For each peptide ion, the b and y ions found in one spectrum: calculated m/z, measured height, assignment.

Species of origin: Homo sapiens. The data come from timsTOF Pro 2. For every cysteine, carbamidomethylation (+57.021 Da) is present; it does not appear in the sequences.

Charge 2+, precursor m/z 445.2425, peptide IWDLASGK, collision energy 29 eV
776.394|72 y7
743.372|32 b7
590.314|33 y6
475.287|66 y5
415.198|37 b3
362.203|100 y4
300.171|31 b2
291.166|92 y3
204.134|69 y2

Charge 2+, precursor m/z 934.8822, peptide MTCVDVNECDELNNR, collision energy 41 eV
1163.475|52 y9
1049.432|24 y8
920.389|63 y7
706.290|53 b6
645.331|100 y5
607.221|46 b5
393.126|78 b3

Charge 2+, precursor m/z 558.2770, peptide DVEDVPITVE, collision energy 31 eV
869.425|17 b8
768.377|22 b7
657.382|22 y6
655.293|23 b6
558.313|100 y5
558.241|73 b5
459.172|39 b4
348.177|53 y3
344.145|11 b3

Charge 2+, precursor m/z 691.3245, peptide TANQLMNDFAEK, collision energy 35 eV
1095.514|38 y9
967.455|70 y8
854.371|100 y7
723.331|32 y6
609.288|27 y5
528.278|70 b5
415.194|69 b4
347.193|84 y3
287.135|62 b3

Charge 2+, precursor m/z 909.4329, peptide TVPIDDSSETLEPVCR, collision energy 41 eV
1090.520|42 y9
1045.468|34 b10
874.445|36 y7
773.397|63 y6
660.313|100 y5
531.271|60 y4
298.176|65 b3

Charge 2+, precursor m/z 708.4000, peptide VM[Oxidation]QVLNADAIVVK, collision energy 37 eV
1169.689|33 y11
1071.550|36 b10
1041.630|31 y10
942.562|38 y9
829.478|45 y8
715.435|39 y7
701.365|30 b6
644.398|56 y6
587.322|17 b5
529.371|48 y5
474.238|58 b4
458.334|31 y4
375.170|100 b3
345.250|32 y3
247.111|23 b2
246.181|51 y2